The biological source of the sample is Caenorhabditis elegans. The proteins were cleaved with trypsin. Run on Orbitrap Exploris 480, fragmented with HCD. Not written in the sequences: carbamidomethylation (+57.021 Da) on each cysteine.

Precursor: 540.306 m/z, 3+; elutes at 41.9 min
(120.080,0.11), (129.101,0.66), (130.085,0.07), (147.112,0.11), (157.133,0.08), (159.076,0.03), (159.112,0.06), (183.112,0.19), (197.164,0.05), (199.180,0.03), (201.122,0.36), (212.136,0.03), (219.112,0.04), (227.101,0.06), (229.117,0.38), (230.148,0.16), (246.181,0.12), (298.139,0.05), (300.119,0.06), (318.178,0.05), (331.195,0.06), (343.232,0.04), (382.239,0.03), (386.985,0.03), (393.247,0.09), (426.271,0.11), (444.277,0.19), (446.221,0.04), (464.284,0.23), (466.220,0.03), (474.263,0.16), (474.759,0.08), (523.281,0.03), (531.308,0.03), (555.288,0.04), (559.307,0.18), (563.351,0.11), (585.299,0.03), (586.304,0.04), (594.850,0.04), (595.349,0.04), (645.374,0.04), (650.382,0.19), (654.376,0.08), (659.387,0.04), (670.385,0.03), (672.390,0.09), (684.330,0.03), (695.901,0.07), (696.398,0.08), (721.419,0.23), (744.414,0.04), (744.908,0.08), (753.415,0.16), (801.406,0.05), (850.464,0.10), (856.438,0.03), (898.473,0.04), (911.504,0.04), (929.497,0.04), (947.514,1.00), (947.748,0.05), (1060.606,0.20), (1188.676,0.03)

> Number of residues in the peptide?
Number of residues: 15.

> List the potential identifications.
LDTTKLPEASVAFVK 0.99

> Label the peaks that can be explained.
imm. F 120.080 | y1-H2O 129.101 | y1-NH3 130.085 | y1 147.112 | int(AS) 159.076 | a2 201.122 | int(TK-H2O) 212.136 | int(AF) 219.112 | int(PE) 227.101 | b2 229.117 | int(TK) 230.148 | y2 246.181 | int(PEA) 298.139 | int(VAF) 318.178 | int(TTK) 331.195 | int(TKL) 343.232 | y3 393.247 | int(TTKL) 444.277 | int(DTTK) 446.221 | y4 464.284 | y9++ 474.263 | a5 531.308 | b5 559.307 | y5 563.351 | y11++ 594.850 | y11++ isotope 595.349 | y12++ 645.374 | y6 650.382 | b6-H2O 654.376 | b6 672.390 | y13++ 695.901 | y13++ isotope 696.398 | y7 721.419 | y14-H2O++ 744.414 | y14++ 753.415 | y8 850.464 | b8 898.473 | y9-H2O 929.497 | y9 947.514 | y10 1060.606

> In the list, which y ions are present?
y1, y2, y3, y4, y5, y6, y7, y8, y9, y10, y11, y12, y13 and y14.

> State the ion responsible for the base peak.
m/z 947.514 = y9; the last 9 residues (PEASVAFVK), charge 1+.

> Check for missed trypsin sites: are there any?
No cut occurred after K5, so the count is 1.